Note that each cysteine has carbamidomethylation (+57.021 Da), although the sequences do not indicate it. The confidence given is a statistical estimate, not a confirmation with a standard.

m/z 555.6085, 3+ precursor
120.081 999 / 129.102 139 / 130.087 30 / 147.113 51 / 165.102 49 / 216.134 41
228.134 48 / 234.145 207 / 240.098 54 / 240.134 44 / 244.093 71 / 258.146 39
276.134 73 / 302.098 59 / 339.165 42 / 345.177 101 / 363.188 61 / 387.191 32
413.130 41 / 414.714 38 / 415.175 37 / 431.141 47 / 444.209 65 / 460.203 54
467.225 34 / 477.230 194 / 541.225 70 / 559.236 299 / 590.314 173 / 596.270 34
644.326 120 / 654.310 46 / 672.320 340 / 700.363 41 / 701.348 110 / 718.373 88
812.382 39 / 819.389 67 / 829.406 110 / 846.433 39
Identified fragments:
147.113 → y1 +K
234.145 → y2 +S
363.188 → y3 +E
477.230 → y4 +N
590.314 → y5 +L
718.373 → y6 +Q
846.433 → y7 +Q
258.146 → b2 +KE
444.209 → b4 +GE
559.236 → b5 +D
672.320 → b6 +I
819.389 → b7 +F
129.102 → y1-H2O
130.087 → y1-NH3
216.134 → y2-H2O
345.177 → y3-H2O
460.203 → y4-NH3
700.363 → y6-H2O
701.348 → y6-NH3
829.406 → y7-NH3
414.714 → y7-H2O²⁺
240.134 → b2-H2O
541.225 → b5-H2O
654.310 → b6-H2O
644.326 → a6
228.134 → int LN
244.093 → int NE
276.134 → int FQ
302.098 → int GED
431.141 → int EGED
120.081 → immonium F
Suggested sequence: KEGEDIFQQLNESK
P(correct): 0.99
Close rivals: -
Modifications: none
Share of listed intensity explained: 91%
Neutral mass: 1663.804 Da

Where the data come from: Peptides were fragmented with HCD. The peptides are synthetic standards.